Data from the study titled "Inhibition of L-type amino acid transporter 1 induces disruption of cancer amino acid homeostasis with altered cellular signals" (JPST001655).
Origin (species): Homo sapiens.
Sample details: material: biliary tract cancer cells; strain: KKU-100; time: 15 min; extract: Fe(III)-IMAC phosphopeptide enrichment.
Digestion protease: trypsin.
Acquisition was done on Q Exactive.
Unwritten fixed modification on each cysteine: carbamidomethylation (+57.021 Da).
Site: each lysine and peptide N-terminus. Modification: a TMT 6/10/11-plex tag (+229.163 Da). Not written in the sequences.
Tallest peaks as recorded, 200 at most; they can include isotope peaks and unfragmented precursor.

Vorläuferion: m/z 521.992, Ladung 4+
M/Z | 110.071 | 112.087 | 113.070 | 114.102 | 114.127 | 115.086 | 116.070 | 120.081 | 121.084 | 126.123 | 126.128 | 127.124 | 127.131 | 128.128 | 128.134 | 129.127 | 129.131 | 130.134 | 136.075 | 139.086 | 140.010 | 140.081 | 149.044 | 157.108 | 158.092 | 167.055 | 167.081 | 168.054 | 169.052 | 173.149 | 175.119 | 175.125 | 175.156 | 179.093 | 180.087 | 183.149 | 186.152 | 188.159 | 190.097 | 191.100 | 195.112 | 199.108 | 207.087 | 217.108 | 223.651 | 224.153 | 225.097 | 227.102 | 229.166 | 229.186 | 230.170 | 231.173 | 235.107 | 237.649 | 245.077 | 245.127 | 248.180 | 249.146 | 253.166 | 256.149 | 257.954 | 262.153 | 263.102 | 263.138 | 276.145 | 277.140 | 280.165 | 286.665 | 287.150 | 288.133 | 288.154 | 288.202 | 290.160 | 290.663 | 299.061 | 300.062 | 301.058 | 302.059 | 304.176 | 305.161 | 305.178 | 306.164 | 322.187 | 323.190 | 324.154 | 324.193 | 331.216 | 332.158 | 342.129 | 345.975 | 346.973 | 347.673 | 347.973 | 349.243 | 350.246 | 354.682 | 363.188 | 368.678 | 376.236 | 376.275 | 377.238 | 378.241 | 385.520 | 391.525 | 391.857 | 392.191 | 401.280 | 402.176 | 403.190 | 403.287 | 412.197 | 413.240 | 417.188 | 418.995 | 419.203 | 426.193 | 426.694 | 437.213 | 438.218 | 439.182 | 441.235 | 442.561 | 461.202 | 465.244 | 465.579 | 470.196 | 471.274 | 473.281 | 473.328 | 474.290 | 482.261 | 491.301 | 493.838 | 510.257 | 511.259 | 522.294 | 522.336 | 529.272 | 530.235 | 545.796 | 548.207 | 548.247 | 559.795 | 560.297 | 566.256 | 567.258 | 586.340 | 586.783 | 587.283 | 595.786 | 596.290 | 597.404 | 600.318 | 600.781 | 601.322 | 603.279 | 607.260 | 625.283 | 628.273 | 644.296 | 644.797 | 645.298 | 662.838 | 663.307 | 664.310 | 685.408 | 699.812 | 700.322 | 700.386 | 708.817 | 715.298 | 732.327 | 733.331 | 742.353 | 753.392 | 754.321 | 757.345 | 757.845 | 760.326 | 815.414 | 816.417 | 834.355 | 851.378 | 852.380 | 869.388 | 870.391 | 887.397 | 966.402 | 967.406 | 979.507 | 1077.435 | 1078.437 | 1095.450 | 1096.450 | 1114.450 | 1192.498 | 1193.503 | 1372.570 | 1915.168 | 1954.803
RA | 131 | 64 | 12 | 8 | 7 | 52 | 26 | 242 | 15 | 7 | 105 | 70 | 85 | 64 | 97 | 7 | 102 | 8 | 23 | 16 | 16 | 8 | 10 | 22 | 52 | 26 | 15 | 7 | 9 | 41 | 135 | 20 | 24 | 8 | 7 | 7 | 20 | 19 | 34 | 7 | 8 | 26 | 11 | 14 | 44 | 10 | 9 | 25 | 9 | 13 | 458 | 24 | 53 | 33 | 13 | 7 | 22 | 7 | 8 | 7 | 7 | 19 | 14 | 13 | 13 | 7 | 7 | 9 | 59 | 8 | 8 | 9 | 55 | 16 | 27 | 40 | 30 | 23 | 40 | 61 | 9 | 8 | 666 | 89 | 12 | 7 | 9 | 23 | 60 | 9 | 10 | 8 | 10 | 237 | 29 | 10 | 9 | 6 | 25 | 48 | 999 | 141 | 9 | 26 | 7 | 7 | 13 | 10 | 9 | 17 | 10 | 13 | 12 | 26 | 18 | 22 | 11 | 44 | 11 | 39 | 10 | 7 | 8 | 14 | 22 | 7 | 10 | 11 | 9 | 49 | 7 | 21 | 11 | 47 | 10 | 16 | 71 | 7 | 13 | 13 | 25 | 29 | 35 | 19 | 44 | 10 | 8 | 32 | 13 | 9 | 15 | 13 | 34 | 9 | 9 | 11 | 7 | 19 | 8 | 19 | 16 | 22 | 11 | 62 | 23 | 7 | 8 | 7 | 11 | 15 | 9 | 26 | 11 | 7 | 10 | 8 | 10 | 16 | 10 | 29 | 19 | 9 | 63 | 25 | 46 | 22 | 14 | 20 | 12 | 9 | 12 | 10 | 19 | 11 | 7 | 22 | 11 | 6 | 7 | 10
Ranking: {"FPPEDFRHS(ph)PEDFR": "99%"}
Molecular formula: C89[13C]4H131N23[15N]O29P | Matched intensity: 70% | Bonds covered: 10 of 13 | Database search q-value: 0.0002 | Organism: Homo sapiens | Neutral mass: 2083.939 Da
Ion assignments:
* 377.238 = b1
* 322.187 = y2
* 230.170 = tag ion
* 120.081 = immonium F
* 349.243 = a1
* 378.241 = b1 isotope
* 175.119 = y1
* 110.071 = immonium H
* 126.128 = reporter ion
* 129.131 = reporter ion
* 128.134 = reporter ion
* 323.190 = y2 isotope
* 127.131 = reporter ion
* 127.124 = reporter ion
* 128.128 = reporter ion
* 112.087 = immonium R-NH3
* 663.307 = y5
* 305.161 = y2-NH3
* 342.129 = internal-PED
* 235.107 = internal-DF-CO
* 158.092 = y1-NH3
* 474.290 = b2
* 869.388 = y7-H3PO4
* 437.213 = y3
* 566.256 = y4
* 304.176 = y2-H2O
* 439.182 = internal-PPED
* 559.795 = b7²⁺
* 586.783 = y9-H3PO4²⁺
* 815.414 = b5
* 350.246 = a1 isotope
* 548.247 = y4-H2O
* 199.108 = internal-PE-CO
* 732.327 = y6-H3PO4
* 227.102 = internal-PE
* 231.173 = tag ion isotope
* 664.310 = y5 isotope
* 332.158 = y5²⁺
* 870.391 = y7-H3PO4 isotope
* 157.108 = y1-H2O
* 645.298 = y5-H2O
* 644.296 = y10-H3PO4²⁺
* 560.297 = b7²⁺ isotope
* 816.417 = b5 isotope
* 419.203 = y3-H2O
* 644.797 = y10-H3PO4²⁺ isotope
* 757.845 = y12-H3PO4²⁺ isotope
* 121.084 = immonium F isotope
* 708.817 = y11-H3PO4²⁺
* 263.102 = internal-DF
* 587.283 = y9-H3PO4²⁺ isotope
* 245.077 = internal-ED
* 324.154 = internal-PPE
* 733.331 = y6-H3PO4 isotope
* 662.838 = b9-H3PO4²⁺
* 438.218 = y3 isotope
* 700.386 = b4
* 567.258 = y4 isotope
* 757.345 = y12-H3PO4²⁺
* 441.235 = internal-FRH
* 305.178 = y2-H2O isotope
* 130.134 = reporter ion
* 195.112 = internal-PP
* 306.164 = y2-NH3 isotope
* 742.353 = internal-PPEDFR
* 126.123 = reporter ion
* 129.127 = reporter ion
* 324.193 = y2 2nd isotope